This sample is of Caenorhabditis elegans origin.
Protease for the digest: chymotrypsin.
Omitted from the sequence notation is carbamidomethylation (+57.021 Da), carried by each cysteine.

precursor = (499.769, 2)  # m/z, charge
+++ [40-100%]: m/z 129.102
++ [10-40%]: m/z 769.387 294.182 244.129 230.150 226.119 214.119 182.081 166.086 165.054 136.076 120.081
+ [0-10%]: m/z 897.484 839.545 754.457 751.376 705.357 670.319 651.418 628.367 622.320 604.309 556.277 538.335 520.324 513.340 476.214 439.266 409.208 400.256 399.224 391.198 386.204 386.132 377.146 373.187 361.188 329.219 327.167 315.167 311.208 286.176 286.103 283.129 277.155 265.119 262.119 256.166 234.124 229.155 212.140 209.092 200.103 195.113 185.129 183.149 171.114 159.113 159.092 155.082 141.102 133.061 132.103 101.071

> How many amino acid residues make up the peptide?
8 residues long.

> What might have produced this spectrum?
TKVNFDKF
Probability: 0.99

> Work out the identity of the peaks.
120.081 [imm(F)], 166.086 [y1], 212.140 [b2-H2O], 230.150 [b2], 277.155 [y2-NH3], 294.182 [y2], 311.208 [b3-H2O], 329.219 [b3], 361.188 [internal-VNF], 377.146 [internal-NFD], 391.198 [y3-H2O], 409.208 [y3], 476.214 [internal-VNFD], 556.277 [y4], 670.319 [y5], 705.357 [b6], 751.376 [y6-H2O], 769.387 [y6], 897.484 [y7]

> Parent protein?
Acetyl-CoA acetyltransferase homolog, mitochondrial (kat-1, Q22100), residues 238 to 245.

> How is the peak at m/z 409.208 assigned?
Identity of m/z 409.208: y3 - the last 3 residues (DKF), charge 1+.

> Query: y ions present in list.
y1, y2, y3, y4, y5, y6 and y7.

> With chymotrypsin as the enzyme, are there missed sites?
1, namely after F5.